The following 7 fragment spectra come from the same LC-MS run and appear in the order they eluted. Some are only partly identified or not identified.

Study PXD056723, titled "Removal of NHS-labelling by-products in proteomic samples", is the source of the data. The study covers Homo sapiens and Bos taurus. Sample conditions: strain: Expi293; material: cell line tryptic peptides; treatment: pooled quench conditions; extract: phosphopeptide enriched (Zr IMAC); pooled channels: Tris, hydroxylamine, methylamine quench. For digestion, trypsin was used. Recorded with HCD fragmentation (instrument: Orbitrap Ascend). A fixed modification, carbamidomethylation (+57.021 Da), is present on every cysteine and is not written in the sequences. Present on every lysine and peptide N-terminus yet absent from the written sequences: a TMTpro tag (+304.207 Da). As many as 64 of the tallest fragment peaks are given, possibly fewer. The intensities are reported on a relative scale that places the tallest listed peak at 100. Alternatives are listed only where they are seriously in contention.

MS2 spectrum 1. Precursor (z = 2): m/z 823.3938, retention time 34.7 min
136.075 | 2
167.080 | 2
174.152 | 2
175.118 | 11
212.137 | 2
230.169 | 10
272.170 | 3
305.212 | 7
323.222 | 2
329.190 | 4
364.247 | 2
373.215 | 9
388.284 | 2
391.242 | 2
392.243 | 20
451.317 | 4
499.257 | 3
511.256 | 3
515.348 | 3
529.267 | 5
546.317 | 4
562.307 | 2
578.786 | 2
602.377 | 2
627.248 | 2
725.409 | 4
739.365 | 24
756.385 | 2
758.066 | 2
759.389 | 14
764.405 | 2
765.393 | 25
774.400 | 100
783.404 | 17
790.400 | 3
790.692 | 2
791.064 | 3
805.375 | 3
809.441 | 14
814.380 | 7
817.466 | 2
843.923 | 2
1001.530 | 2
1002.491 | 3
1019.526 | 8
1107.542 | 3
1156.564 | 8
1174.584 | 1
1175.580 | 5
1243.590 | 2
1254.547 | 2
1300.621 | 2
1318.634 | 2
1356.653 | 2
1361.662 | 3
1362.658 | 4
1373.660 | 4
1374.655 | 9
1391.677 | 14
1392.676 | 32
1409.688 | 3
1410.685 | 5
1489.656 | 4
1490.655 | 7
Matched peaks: y1 (175.12), y2 (272.17), y3 (329.19), y7 (739.37), y12 (1254.55), b1 (392.24), b3 (546.32), y10-H3PO4 (1002.49), y12-H3PO4 (1156.56), y12-H3PO4 2+ (578.79), b6-H3PO4 (809.44), a1 (364.25), precursor-H3PO4 2+ (774.40), precursor-H2O 2+ (814.38), whole tag (305.21)
Proposed peptide: SPGPPS[Phospho]PPSEGPR 99%
Formula: C62[13C]7H110N17[15N]2O25P | From protein: Espin-like protein (ESPNL, Q6ZVH7) | Residues: 781-793

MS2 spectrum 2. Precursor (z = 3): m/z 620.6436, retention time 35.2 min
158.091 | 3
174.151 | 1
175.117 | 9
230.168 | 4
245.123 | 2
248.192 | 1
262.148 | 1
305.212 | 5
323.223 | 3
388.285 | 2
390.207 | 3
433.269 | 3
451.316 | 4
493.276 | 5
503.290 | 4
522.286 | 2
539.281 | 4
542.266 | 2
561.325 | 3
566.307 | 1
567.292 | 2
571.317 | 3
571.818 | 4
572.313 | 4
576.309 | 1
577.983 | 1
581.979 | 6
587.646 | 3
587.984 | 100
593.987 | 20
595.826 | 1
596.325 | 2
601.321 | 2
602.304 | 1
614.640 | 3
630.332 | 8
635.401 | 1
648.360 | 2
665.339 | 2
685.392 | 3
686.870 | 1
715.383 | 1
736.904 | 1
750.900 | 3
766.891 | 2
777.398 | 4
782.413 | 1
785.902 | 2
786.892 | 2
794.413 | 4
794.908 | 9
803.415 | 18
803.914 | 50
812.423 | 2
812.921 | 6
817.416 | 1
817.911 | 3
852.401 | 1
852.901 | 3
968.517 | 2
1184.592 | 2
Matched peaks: y1 (175.12), y2 (262.15), y4 (390.21), y5 (503.29), y10 2+ (542.27), b1 (433.27), b2 (561.33), b3 (648.36), b4 (777.40), b7 2+ (539.28), b8 2+ (595.83), y1-NH3 (158.09), y2-NH3 (245.12), y6-H3PO4 (572.31), y7-H3PO4 (685.39), y10-H3PO4 2+ (493.28), y12-H3PO4 2+ (601.32), y13-H3PO4 2+ (665.34), b9-H3PO4 2+ (630.33), b10-H3PO4 2+ (686.87), b11-H3PO4 2+ (715.38), b12-H3PO4 2+ (750.90), b13-H3PO4 2+ (794.41), precursor-H3PO4 3+ (587.98), precursor-H2O 3+ (614.64), whole tag (305.21)
Proposed peptide: QQSESGRLS[Phospho]LGASR 99%
Formula: C66[13C]7H128N23[15N]2O29P

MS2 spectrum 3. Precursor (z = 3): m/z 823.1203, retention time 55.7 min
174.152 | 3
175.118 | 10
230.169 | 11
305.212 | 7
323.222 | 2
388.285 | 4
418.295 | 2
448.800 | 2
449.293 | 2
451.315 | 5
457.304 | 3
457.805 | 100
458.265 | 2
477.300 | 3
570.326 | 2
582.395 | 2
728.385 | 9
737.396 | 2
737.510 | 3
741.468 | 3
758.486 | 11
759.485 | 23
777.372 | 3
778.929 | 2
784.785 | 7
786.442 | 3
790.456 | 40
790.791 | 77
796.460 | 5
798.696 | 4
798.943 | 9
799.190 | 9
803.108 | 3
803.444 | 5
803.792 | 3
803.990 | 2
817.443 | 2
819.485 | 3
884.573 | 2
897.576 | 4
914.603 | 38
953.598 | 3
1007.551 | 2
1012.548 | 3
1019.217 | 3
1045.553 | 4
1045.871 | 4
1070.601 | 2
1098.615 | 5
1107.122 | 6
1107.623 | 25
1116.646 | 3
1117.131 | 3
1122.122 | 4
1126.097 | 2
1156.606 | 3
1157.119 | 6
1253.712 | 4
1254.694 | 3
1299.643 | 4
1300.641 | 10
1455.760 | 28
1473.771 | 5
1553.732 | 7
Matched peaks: y1 (175.12), y5 (914.60), y5 2+ (457.81), b1 (737.51), b2 (884.57), b9 (1553.73), b9 2+ (777.37), y5-NH3 (897.58), y5-NH3 2+ (449.29), b3-H3PO4 (953.60), b3-H3PO4 2+ (477.30), b7-H3PO4 (1253.71), b9-H3PO4 (1455.76), b9-H3PO4 2+ (728.39), precursor-H3PO4 3+ (790.46), precursor-NH3 3+ (817.44), whole tag (305.21), precursor-H3PO4 3+ 13C (790.79)
Proposed peptide: KFS[Phospho]AGGDSDPPLKR 90%
Formula: C88[13C]21H179N22[15N]6O33P | From protein: Zinc finger CCCH domain-containing protein 11A (ZC3H11A, O75152) | Residues: 288-301

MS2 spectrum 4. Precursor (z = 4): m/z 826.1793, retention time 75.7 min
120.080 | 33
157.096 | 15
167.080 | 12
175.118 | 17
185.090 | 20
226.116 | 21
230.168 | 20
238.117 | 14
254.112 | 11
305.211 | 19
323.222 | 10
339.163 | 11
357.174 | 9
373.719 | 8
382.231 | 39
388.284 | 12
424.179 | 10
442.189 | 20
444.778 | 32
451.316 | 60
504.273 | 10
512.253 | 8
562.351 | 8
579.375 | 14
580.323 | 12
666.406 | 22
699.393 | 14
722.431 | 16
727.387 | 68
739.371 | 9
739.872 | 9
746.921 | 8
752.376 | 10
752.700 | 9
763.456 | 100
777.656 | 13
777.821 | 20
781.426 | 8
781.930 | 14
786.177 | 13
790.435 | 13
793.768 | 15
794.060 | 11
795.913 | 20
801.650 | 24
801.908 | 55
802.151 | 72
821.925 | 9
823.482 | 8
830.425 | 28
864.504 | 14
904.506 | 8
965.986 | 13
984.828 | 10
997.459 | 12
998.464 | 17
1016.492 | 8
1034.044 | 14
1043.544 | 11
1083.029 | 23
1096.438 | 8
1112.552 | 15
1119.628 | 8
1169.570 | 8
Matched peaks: y1 (451.32), y2 (579.38), y3 (666.41), y4 (763.46), y4 2+ (382.23), y5 (864.50), y8 (1119.63), b10 2+ (739.37), b11 2+ (795.91), y2-NH3 (562.35), y4-NH3 2+ (373.72), b6-H3PO4 (904.51), b11-H3PO4 2+ (746.92), b12-H3PO4 2+ (790.44), b12-H2O 2+ (830.43), b15-H2O 2+ (965.99), b17-H2O 2+ (1083.03), precursor-NH3 4+ (821.93), internal PSAT (357.17), immonium F (120.08), whole tag (305.21), b10 2+ 13C (739.87)
Proposed peptide: SVSTRS[Phospho]PHQLLSPSSFSPSATPSQK 45% / S[Phospho]VSTRSPHQLLSPSSFSPSATPSQK 20% / SVS[Phospho]TRSPHQLLSPSSFSPSATPSQK 20% / SVST[Phospho]RSPHQLLSPSSFSPSATPSQK 5%
Positional isomers that this scan does not fully resolve.
From protein: DNA polymerase alpha subunit B (POLA2, Q14181) | Residues: 136-160

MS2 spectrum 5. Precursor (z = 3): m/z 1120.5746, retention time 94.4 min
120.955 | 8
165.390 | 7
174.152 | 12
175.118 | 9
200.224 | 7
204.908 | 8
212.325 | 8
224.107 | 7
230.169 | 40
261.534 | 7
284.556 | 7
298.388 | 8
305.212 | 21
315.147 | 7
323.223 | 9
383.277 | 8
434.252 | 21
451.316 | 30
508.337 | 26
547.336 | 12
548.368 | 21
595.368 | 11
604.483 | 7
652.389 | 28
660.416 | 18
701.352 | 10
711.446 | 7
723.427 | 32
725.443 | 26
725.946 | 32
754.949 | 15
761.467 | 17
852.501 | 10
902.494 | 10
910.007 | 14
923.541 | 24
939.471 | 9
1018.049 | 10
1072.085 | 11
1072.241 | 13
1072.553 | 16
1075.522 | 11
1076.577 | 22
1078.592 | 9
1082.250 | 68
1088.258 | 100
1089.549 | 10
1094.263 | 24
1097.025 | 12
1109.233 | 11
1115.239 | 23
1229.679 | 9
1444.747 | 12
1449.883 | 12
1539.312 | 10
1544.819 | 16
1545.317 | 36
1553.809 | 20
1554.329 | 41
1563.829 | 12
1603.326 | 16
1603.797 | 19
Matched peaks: y1 (451.32), y2 (508.34), y3 (595.37), y4 (652.39), y5 (723.43), y7 (923.54), y12 (1444.75), b1 (434.25), b2 (547.34), b3 (660.42), b4 (761.47), b8 (1449.88), b8 2+ (725.44), whole tag (305.21), b8 2+ 13C (725.95)
Proposed peptide: EILTAGKQPS[Phospho]SDSEFSASLAGSGK 45% / EILTAGKQPSS[Phospho]DSEFSASLAGSGK 35% / EILTAGKQPSSDS[Phospho]EFSASLAGSGK 10% / EILTAGKQPSSDSEFS[Phospho]ASLAGSGK 10%
Positional isomers that this scan does not fully resolve.
From protein: Serine/threonine-protein kinase WNK3 (WNK3, Q9BYP7) | Residues: 1461-1484

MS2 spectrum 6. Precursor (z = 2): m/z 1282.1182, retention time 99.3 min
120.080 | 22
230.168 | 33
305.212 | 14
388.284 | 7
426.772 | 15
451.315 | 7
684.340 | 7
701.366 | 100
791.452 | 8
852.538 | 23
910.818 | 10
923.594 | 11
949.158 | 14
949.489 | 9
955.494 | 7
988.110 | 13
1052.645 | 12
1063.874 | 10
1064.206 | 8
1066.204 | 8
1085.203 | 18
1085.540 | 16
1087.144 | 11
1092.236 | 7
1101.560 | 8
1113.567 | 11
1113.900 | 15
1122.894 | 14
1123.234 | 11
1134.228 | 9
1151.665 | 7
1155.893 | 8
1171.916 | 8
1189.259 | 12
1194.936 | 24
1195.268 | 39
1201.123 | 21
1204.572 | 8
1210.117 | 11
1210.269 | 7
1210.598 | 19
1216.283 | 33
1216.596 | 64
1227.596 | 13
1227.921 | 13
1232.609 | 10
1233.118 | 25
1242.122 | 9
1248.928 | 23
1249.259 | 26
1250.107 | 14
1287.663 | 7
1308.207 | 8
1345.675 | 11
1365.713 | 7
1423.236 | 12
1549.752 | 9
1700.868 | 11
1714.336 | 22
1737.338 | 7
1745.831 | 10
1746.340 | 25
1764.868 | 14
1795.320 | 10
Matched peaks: y6 (701.37), y6-NH3 (684.34), b16-H3PO4 (1764.87), precursor-H3PO4 2+ (1233.12), immonium F (120.08), whole tag (305.21)
Proposed peptide: FGQAAT[Phospho]M[Oxidation]EGIGAIGGTPPAFNR 35% / FGQAATM[Oxidation]EGIGAIGGT[Phospho]PPAFNR 20%
Positional isomers that this scan does not fully resolve.

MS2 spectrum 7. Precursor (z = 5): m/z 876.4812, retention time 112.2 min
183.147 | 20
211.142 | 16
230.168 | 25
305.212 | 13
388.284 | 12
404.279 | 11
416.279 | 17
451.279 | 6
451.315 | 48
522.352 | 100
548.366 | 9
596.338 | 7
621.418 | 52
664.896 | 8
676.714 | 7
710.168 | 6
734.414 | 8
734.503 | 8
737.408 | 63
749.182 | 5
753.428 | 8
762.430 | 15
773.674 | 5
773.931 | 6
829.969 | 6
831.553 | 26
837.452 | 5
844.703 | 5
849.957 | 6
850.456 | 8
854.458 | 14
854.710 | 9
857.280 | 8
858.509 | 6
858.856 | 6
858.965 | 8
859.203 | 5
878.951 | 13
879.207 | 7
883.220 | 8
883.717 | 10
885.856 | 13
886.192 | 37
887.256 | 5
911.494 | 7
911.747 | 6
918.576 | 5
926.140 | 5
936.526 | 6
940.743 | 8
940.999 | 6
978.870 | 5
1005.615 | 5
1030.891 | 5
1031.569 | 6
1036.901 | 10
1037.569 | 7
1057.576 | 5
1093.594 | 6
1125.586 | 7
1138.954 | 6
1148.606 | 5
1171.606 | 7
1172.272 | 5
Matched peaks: y1 (451.32), y2 (522.35), y3 (621.42), y4 (734.50), y5 (831.55), y5 2+ (416.28), y6 (918.58), y7 (1005.62), b1 (404.28), b4 (737.41), b8 2+ (762.43), y6-NH3 2+ (451.28), b8-H2O 2+ (753.43), internal PL-CO (183.15), internal PL (211.14), whole tag (305.21)
Proposed peptide: VAFDPEQKPLHGVLKT[Phospho]PTSS[Phospho]PASSPLVAK 35% / VAFDPEQKPLHGVLKTPTS[Phospho]S[Phospho]PASSPLVAK 25% / VAFDPEQKPLHGVLKT[Phospho]PTS[Phospho]SPASSPLVAK 10% / VAFDPEQKPLHGVLKTPT[Phospho]SS[Phospho]PASSPLVAK 10%
Positional isomers that this scan does not fully resolve.